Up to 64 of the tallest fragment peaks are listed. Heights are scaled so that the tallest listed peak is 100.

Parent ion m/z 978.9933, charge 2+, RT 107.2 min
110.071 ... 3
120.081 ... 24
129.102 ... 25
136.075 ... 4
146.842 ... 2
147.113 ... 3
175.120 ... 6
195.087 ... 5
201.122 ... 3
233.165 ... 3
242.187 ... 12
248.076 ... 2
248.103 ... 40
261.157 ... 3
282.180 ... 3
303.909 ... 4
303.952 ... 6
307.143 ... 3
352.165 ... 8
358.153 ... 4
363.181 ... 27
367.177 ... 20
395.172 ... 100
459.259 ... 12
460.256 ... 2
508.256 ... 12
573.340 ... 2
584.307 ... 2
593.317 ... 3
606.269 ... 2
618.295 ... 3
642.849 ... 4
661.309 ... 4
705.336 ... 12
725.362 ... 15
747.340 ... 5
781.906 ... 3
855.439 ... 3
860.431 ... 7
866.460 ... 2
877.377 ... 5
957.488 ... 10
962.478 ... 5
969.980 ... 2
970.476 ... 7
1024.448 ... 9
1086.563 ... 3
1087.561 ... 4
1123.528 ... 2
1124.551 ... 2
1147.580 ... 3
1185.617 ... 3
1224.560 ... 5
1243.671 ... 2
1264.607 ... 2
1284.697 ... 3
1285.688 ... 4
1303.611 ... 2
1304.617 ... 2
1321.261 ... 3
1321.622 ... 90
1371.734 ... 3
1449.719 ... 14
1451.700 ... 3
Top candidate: [Carbamyl]-GFFIKPTVFGDVQDGMR
How sure: 0.90
Alternatives: none
PTMs: carbamylation on the N-terminus
Bond coverage: 12 of 16
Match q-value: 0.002
Species: Mus musculus
Observed mass: 1955.972 Da
Assigned peaks:
mz,ion
120.081,immonium F
175.120,y1
201.122,int(TV)
242.187,int(IK)
248.103,b2
363.181,y3
367.177,a3
395.172,b3
508.256,b4
606.269,y5
661.309,y12(2+)
705.336,y6
725.362,y13(2+)
781.906,y14(2+)
855.439,y15(2+)
877.377,y8
969.980,p-18(2+)
970.476,p-17(2+)
1024.448,y9
1123.528,y10
1224.560,y11
1303.611,y12-18
1304.617,y12-18 13C
1321.622,y12
1449.719,y13

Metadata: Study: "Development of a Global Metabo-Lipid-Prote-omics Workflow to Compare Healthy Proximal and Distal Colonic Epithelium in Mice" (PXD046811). Derived from Mus musculus. Experimental condition: genotype: wild type; health: healthy. Digested with trypsin. Measured on Q Exactive HF-X (HCD).